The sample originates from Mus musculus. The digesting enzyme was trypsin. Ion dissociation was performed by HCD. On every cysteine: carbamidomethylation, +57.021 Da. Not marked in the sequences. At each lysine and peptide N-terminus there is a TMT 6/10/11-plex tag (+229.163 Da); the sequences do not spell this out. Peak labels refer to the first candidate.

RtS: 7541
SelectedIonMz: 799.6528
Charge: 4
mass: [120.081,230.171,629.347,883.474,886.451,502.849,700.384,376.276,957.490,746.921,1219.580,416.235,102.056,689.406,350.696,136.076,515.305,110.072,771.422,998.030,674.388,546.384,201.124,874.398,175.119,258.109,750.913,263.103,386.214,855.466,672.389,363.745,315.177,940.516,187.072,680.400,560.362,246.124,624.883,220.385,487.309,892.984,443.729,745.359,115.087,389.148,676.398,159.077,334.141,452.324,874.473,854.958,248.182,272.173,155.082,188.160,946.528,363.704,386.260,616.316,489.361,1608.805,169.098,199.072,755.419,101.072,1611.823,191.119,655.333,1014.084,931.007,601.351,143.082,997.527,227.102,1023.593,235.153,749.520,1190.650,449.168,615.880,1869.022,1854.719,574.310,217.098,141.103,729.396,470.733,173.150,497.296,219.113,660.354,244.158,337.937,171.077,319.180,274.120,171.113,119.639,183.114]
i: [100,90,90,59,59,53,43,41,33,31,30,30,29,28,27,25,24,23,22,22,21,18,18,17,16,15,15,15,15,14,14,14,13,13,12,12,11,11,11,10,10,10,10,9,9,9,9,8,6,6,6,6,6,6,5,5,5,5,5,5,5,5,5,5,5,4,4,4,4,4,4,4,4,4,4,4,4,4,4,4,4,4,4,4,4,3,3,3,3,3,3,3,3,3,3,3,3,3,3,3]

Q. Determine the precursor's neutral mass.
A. The value is 3194.582 Da, the product of (m/z − 1.00728) and 4.

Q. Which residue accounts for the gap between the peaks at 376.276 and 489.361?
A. The step is 113.085; leucine or isoleucine (L/I) has residue mass 113.084 and matches it.

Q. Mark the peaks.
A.
102.056  imm. E
115.087  int(AA-CO)
120.081  imm. F
143.082  int(AA)
159.077  int(AD-CO)
171.113  int(IG)
187.072  int(AD)
191.119  int(AF-CO)
219.113  int(AF)
230.171  tag ion
258.109  int(AAD)
263.103  int(FD)
334.141  int(DAF)
376.276  y(1)
416.235  b(2)
449.168  int(DAFD)
452.324  y(4)++
487.309  a(3)
489.361  y(2)
497.296  b(3)-H2O
502.849  y(5)++
515.305  b(3)
546.384  y(3)
560.362  y(6)++
601.351  a(4)
615.880  y(7)-H2O++
624.883  y(7)++
629.347  b(4)
672.389  a(5)
680.400  y(8)-H2O++
689.406  y(8)++
700.384  b(5)
746.921  y(9)++
771.422  b(6)
854.958  y(11)-H3PO4++
883.474  y(12)-H3PO4++
886.451  b(7)
957.490  b(8)
997.527  y(14)-H3PO4++
1219.580  b(10)

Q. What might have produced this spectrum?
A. GEVNAADAFDIGS[Phospho]FDEEDTKGIK [99%]